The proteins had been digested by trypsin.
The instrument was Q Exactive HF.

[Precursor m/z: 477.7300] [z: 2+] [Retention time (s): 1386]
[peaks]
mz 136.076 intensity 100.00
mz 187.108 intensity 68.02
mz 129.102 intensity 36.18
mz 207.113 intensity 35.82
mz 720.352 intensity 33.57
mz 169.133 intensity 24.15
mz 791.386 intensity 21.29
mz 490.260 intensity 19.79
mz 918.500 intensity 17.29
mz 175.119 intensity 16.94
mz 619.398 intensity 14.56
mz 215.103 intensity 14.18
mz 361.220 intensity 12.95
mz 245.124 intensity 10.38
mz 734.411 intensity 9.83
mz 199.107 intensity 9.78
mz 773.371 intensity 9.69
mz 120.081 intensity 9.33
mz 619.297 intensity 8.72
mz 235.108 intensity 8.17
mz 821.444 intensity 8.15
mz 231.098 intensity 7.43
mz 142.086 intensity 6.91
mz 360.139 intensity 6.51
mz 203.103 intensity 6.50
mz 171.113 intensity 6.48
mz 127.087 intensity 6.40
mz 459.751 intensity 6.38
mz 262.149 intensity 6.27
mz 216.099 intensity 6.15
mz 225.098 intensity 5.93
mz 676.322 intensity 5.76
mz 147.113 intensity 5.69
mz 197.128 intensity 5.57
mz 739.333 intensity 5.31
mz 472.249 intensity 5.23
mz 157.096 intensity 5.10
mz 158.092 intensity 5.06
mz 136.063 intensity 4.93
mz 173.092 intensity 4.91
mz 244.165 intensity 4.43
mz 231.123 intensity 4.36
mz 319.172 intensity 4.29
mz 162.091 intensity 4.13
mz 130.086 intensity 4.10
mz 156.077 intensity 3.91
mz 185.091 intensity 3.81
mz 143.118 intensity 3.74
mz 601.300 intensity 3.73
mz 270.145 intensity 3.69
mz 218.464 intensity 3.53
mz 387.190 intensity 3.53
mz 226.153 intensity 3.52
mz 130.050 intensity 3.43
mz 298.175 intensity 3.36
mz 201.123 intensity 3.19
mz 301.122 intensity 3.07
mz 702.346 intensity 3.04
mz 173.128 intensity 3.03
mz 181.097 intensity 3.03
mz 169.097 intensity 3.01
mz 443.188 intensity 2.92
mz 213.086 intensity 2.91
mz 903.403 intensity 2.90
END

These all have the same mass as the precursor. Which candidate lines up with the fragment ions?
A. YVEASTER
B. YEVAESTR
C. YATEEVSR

C fits best.

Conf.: 99%
Peak identities: 136.076 -> Imm-Y, 158.092 -> y1-NH3, 169.097 -> int. VS-H2O, 173.092 -> int. AT, 175.119 -> y1, 187.108 -> int. VS, 203.103 -> int. TE-CO, 207.113 -> a2, 213.086 -> int. TE-H2O, 231.098 -> int. TE, 235.108 -> b2, 245.124 -> y2-NH3, 262.149 -> y2, 360.139 -> int. TEE, 361.220 -> y3, 387.190 -> y7-H2O++, 472.249 -> y4-H2O, 490.260 -> y4, 601.300 -> y5-H2O, 619.297 -> y5, 702.346 -> y6-H2O, 720.352 -> y6, 773.371 -> y7-H2O, 791.386 -> y7